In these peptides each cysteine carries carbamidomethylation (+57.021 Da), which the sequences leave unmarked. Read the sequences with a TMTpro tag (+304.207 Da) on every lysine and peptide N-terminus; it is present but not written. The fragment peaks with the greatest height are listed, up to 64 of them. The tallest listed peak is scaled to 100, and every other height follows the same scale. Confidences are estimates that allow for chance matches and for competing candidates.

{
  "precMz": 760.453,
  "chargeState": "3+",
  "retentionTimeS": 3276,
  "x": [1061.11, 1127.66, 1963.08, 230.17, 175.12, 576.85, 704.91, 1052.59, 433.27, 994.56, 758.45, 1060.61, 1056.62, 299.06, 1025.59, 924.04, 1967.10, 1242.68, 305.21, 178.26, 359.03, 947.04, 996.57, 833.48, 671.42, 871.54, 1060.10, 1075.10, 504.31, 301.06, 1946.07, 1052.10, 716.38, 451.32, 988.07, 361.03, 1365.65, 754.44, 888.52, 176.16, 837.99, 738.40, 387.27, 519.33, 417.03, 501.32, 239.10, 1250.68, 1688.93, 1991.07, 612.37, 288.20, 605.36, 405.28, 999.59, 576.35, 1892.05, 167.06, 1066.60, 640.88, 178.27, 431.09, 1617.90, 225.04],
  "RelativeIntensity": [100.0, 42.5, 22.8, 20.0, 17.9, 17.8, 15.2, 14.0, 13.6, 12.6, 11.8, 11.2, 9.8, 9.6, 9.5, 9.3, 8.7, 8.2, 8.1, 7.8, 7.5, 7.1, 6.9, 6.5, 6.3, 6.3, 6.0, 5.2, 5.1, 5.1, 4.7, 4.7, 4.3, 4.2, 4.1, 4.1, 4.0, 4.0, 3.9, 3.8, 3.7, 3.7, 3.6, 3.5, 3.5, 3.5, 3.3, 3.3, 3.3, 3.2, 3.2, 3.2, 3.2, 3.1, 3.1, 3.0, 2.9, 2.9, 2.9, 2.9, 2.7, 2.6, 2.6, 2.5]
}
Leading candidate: QATKDAGQISGLNVLR, 0.99
Modified residues: only the fixed ones
Formula: C86[13C]14H173N25[15N]4O30
Explained intensity: 43%
Bond coverage: 15 of 15
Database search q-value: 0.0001
Organism: Mus musculus
Order taken from the database: none
Annotated peaks: 175.12: y1, 288.20: y2, 305.21: intact tag, 387.27: y3, 405.28: a1, 433.27: b1, 501.32: y4, 504.31: b2, 519.33: b4²⁺, 576.85: b5²⁺, 605.36: b3, 612.37: b6²⁺, 640.88: b7²⁺, 671.42: y6, 704.91: b8²⁺, 754.44: prec-H2O³⁺, 758.45: y7, 833.48: b11²⁺, 837.99: y13²⁺, 871.54: y8, 888.52: y14²⁺, 924.04: y15²⁺, 947.04: b13²⁺, 988.07: b14-NH3²⁺, 996.57: b14²⁺, 999.59: y9, 1056.62: y10, 1127.66: y11, 1242.68: y12

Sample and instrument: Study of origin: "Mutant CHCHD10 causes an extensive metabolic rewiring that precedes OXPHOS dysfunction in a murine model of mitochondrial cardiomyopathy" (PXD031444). Organism of origin: Mus musculus. Experimental condition: material: heart. enzyme=trypsin. MS2 spectra: HCD, acquired on Orbitrap Fusion Lumos.